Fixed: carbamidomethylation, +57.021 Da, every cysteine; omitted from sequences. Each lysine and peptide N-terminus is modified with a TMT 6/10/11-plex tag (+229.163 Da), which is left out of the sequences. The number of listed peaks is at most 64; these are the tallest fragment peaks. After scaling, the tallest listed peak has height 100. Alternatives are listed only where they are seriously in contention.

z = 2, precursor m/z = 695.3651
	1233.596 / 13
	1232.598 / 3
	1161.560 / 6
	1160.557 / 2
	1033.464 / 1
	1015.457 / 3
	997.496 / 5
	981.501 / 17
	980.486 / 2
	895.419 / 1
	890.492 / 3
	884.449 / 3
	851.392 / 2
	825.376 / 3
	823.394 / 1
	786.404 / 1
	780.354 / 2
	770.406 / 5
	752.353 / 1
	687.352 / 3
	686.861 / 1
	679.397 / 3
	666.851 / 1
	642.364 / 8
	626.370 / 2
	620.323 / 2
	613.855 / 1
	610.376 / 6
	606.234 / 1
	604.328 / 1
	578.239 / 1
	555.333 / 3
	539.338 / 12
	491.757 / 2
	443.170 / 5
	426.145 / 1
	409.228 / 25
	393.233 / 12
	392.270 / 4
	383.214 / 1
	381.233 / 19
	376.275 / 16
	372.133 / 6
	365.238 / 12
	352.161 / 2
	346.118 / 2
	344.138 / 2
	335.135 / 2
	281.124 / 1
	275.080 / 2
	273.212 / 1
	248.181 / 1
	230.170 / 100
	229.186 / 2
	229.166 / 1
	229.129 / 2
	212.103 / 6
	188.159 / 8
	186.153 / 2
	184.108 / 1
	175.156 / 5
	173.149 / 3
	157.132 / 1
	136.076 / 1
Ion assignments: 376.275 y1 +K, 539.338 y2 +Y, 610.376 y3 +A, 770.406 y4 +C, 884.449 y5 +N, 997.496 y6 +P(+15.99), 393.233 b1 +Y, 620.323 b3 +P(+15.99)N, 780.354 b4 +C, 851.392 b5 +A, 365.238 a1, 823.394 a5, 346.118 int NCA, 136.076 immonium Y, 230.170 intact tag
Ranking:
* YP(+15.99)NCAYK - leaning
Observed mass: 1388.716 Da

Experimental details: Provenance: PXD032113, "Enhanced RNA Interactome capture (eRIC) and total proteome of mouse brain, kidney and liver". Material from Mus musculus was analysed. Recorded for this sample: strain: C57BL/6J; genotype: wild type. Protease used: trypsin. Acquisition instrument: Orbitrap Fusion Lumos.